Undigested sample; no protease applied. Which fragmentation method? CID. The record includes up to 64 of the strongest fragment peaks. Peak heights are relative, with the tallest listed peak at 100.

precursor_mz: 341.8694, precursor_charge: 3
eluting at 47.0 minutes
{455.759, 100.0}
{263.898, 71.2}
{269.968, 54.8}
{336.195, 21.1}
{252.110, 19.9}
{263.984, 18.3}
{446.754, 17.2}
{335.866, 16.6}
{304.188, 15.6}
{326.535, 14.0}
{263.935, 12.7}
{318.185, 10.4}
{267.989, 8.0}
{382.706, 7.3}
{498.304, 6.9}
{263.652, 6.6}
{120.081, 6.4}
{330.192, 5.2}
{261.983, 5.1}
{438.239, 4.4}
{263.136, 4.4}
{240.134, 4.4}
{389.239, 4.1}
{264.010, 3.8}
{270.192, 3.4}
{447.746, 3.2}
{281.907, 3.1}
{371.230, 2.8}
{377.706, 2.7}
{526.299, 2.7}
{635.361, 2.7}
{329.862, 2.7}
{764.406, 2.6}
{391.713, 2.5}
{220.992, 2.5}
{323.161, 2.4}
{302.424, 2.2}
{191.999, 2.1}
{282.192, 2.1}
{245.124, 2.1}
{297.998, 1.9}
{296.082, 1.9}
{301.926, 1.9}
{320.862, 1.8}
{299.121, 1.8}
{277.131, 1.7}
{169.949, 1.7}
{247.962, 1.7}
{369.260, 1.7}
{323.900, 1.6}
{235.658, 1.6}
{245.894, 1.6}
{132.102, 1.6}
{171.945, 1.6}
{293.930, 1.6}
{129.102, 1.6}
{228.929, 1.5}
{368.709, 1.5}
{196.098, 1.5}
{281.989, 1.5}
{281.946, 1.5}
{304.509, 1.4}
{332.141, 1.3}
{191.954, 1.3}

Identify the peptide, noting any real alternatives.
LRVEHEKL
Probability: 0.99

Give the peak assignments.
132.102  y1
389.239  y3
526.299  y4
263.652  y4^2
377.706  y6^2
455.759  y7^2
270.192  b2
369.260  b3
498.304  b4
635.361  b5
318.185  b5^2
764.406  b6
382.706  b6^2
446.754  b7^2
371.230  y3-H2O
438.239  b7-NH3^2
335.866  precursor-H2O^3
336.195  precursor-NH3^3

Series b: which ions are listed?
b2, b3, b4, b5, b6 and b7.

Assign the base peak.
The peak at m/z 455.759 belongs to y7^2, i.e. the last 7 residues (RVEHEKL), charge 2+.